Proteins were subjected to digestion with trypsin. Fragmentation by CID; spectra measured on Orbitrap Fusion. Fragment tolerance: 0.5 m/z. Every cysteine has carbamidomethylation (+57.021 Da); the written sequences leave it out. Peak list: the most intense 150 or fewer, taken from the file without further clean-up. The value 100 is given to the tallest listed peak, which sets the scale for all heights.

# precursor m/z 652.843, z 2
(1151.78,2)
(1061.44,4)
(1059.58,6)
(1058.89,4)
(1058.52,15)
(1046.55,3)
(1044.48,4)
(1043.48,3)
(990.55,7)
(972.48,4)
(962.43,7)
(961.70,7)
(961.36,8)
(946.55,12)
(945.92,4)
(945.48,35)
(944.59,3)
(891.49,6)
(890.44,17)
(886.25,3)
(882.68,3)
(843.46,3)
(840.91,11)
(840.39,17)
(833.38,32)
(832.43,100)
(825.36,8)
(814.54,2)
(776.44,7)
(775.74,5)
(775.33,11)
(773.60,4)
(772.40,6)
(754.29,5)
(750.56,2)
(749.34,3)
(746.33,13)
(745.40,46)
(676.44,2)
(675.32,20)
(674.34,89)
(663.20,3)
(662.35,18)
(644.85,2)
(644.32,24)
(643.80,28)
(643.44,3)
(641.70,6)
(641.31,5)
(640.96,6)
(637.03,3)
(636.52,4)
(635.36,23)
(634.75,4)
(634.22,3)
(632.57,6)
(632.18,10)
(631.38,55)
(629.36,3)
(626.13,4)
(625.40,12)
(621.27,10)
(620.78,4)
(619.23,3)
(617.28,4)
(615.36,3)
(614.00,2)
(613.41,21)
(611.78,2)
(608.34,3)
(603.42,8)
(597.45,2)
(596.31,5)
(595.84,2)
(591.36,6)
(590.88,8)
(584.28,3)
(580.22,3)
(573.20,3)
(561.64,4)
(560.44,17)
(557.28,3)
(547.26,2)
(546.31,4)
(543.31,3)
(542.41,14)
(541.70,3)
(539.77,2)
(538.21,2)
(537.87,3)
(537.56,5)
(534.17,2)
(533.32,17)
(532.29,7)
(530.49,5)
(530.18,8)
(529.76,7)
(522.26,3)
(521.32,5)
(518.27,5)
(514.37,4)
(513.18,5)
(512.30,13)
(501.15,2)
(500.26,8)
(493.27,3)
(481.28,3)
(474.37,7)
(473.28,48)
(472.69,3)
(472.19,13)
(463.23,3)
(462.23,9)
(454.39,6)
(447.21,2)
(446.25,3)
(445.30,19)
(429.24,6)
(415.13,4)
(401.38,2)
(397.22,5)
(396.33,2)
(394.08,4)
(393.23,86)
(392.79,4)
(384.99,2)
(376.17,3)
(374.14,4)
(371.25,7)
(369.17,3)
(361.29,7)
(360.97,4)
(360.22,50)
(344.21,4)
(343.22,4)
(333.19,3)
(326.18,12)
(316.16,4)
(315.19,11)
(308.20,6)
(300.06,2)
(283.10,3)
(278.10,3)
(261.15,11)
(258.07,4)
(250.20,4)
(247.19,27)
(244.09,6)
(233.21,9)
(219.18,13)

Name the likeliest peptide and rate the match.
VFLISAPDEASR
Posterior probability: 0.99

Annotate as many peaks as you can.
a2	219.18
b2	247.19
y3-18	315.19
y3	333.19
b3	360.22
a4	445.30
y4	462.23
y4 iso1	463.23
b4 or y9(2+)	473.28
b5-18	542.41
b5-18 iso1	543.31
b5	560.44
b6-18	613.41
b6	631.38
precursor-18(2+)	643.80
y6	674.34
y6 iso1	675.32
y7	745.40
y7 iso1	746.33
y8	832.43
y8 iso1	833.38
b8	843.46
y9	945.48
b9	972.48
b10	1043.48
y10	1058.52

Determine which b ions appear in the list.
b2, b3, b5, b6, b8, b9 and b10.

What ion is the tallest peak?
Ion: y8. m/z: 832.43. Corresponds to the last 8 residues (SAPDEASR), charge 1+.